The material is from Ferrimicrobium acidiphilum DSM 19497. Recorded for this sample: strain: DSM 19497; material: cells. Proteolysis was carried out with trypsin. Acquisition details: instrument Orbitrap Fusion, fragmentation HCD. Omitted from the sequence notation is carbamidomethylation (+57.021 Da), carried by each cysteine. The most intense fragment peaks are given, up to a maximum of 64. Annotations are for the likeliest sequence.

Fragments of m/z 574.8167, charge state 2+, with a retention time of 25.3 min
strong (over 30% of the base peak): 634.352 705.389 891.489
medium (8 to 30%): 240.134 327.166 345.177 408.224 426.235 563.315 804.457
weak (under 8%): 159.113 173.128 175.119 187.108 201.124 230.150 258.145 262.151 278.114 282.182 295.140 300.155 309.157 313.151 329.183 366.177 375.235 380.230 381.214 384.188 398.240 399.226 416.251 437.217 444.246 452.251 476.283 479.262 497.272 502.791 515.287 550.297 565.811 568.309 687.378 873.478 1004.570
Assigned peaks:
705.389,y7
891.489,y9
634.352,y6
804.457,y8
563.315,y5
240.134,b3-H2O
327.166,b4-H2O
426.235,b5-H2O
345.177,b4
476.283,y4
258.145,b3
262.151,y2
201.124,internal-SI
497.272,b6-H2O
444.246,b5
565.811,p-H2O 2+
416.251,a5
873.478,y9-H2O
375.235,y3
687.378,y7-H2O
187.108,internal-SV
159.113,internal-SV-CO
568.309,b7-H2O
1004.570,y10
175.119,y1
329.183,internal-SVAA
515.287,b6
502.791,y10 2+
230.150,a3
173.128,internal-SI-CO
Proposed sequence: GSISVAASTLSR
P(correct): 0.99
Alternatives: -
Elemental formula: C47H85N15O18
Cleavages seen: 10 of 11
Order not shown by the fragments: G1-S2